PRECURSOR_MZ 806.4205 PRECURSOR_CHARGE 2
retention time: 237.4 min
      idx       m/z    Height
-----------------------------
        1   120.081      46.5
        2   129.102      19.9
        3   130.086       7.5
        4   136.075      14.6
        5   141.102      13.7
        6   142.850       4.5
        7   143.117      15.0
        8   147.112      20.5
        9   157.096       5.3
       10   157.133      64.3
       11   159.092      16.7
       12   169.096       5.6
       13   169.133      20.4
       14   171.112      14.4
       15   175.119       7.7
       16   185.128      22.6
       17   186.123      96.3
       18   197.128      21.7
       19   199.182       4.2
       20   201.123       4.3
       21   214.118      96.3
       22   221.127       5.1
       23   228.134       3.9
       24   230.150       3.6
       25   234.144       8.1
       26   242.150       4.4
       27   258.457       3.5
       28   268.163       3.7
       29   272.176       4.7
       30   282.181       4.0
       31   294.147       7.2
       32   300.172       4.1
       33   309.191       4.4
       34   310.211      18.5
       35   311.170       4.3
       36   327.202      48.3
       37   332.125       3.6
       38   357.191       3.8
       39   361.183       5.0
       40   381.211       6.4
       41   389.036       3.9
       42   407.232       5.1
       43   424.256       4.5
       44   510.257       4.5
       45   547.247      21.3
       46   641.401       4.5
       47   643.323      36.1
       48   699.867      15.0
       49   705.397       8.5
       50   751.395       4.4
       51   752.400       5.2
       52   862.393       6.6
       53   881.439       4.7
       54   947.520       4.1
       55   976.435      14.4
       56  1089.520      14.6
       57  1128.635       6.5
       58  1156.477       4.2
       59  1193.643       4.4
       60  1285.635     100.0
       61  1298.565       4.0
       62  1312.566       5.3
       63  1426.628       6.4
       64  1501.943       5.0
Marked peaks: 169.133 internal-PV-CO; 175.119 y1; 186.123 a2; 197.128 internal-PV; 201.123 internal-SI; 214.118 b2; 228.134 internal-LN; 309.191 b3-H2O; 310.211 internal-VLP; 327.202 b3; 361.183 y3; 407.232 b4-NH3; 424.256 b4; 547.247 y5; 643.323 y12++; 699.867 y13++; 862.393 y8; 976.435 y9; 1089.520 y10; 1285.635 y12
Candidates:
- NVLPVLNSIDGEGER, probability 0.99
Modifications: none
Share of listed intensity explained: 57%
Cleavages seen: 9 of 14
Protein match: Apoptosis inhibitor 5 (TRIADDRAFT_62351, B3SDJ2)
Location: 242-256
Measured neutral mass: 1610.826 Da

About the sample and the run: Origin (species): Trichoplax sp. H2. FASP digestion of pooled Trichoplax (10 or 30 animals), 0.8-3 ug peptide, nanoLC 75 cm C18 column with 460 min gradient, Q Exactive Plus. Conditions of this sample: material: whole animals. Peptides were produced with trypsin as the protease. The data were collected using HCD fragmentation.